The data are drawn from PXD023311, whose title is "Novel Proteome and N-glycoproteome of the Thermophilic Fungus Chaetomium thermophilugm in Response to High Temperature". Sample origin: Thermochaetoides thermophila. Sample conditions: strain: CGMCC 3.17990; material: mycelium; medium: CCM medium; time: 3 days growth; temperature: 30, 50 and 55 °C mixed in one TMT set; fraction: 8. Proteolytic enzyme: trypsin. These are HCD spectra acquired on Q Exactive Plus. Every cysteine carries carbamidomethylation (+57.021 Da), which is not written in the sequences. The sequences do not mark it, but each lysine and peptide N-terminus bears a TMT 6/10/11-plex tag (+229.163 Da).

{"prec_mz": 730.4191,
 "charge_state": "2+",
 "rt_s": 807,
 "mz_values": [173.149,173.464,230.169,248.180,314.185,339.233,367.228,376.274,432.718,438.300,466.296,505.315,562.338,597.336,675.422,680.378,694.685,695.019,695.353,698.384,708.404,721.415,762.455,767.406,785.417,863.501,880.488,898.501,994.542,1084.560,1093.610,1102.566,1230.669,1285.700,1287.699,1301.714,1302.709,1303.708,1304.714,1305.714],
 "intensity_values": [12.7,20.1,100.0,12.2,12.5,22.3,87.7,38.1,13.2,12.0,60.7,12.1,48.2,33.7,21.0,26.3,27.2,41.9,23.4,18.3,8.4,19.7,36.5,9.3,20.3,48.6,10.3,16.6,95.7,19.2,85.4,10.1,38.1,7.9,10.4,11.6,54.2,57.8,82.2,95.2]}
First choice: HVMTSIGEK
ID confidence: confident, 99%
PTMs: only the fixed ones
Molecular formula: C58[13C]8H112N14[15N]2O18S
Mass error: -2.3 ppm
Matched intensity: 61%
Bonds covered: 8 of 8
From protein: Calmodulin (CTHT_0067840, G0SGW8)
Protein positions: 108-116
Measured neutral mass: 1458.824 Da
Stretches of unproven order: none
Identified fragments: 376.274 [y1], 505.315 [y2], 562.338 [y3], 675.422 [y4], 762.455 [y5], 863.501 [y6], 994.542 [y7], 1093.610 [y8], 367.228 [b1], 466.296 [b2], 597.336 [b3], 698.384 [b4], 785.417 [b5], 898.501 [b6], 1084.560 [b8], 680.378 [b4-H2O], 767.406 [b5-H2O], 880.488 [b6-H2O], 339.233 [a1], 438.300 [a2], 721.415 [parent-H2O 2+], 230.169 [cleaved tag]